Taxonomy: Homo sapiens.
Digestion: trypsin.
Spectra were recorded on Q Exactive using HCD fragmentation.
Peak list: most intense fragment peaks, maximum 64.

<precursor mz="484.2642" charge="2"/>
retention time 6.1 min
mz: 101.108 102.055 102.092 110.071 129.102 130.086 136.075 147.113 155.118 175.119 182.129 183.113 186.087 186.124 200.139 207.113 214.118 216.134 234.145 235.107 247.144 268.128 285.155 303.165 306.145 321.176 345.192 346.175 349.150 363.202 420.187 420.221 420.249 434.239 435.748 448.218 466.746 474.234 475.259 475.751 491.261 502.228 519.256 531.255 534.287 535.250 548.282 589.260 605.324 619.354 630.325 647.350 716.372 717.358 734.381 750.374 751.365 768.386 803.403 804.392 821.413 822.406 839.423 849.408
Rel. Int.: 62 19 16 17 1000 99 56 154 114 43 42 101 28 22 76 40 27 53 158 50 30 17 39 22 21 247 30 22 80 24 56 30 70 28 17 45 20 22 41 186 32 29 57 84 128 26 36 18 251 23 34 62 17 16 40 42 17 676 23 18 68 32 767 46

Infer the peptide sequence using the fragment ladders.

The uncharged mass of the precursor at m/z 484.2642 (2+) is 966.514 Da.

y series, read from the C-terminus, beginning at water plus a proton (19.018):
y1 147.113: +128.095 = K
y2 234.145: +87.032 = S
y3 321.176: +87.031 = S
y4 420.249: +99.073 = V
y5 534.287: +114.038 = N
y6 605.324: +71.037 = A
y7 768.386: +163.062 = Y
y8 839.423: +71.037 = A
Subtract the last y ion from the whole peptide (MH+): 128.10 = K

The b ions, taken from the N-terminus, build up from a proton (1.007):
b2 200.139: +199.132 = a mass that would fit A + K
b3 363.202: +163.063 = Y
b4 434.239: +71.037 = A
b5 548.282: +114.043 = N
b6 647.350: +99.068 = V
b7 734.381: +87.031 = S
b8 821.413: +87.032 = S
From the end of the b ladder to the whole peptide (MH+, less water): 128.10 = K

matched_peptide = KAYANVSSK; calculated_mass = 966.513 Da.

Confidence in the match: 0.99
Peak identities: {"a1": 101.108, "y1-H2O": 129.102, "y1-NH3": 130.086, "immonium Y": 136.075, "y1": 147.113, "b2-H2O": 182.129, "b2-NH3": 183.113, "internal-AN": 186.087, "internal-NV-CO": 186.124, "b2": 200.139, "internal-AY-CO": 207.113, "internal-NV": 214.118, "y2-H2O": 216.134, "y2": 234.145, "internal-AY": 235.107, "internal-ANV": 285.155, "y6++": 303.165, "internal-AYA": 306.145, "y3": 321.176, "b3-H2O": 345.192, "b3-NH3": 346.175, "internal-YAN": 349.150, "b3": 363.202, "internal-AYAN": 420.187, "y4": 420.249, "b4": 434.239, "internal-YANV": 448.218, "parent-H2O++": 475.259, "parent-NH3++": 475.751, "b5-NH3": 531.255, "y5": 534.287, "b5": 548.282, "y6": 605.324, "a6": 619.354, "b6-NH3": 630.325, "b6": 647.350, "b7-H2O": 716.372, "b7-NH3": 717.358, "b7": 734.381, "y7-H2O": 750.374, "y7-NH3": 751.365, "y7": 768.386, "b8-H2O": 803.403, "b8-NH3": 804.392, "b8": 821.413, "y8": 839.423}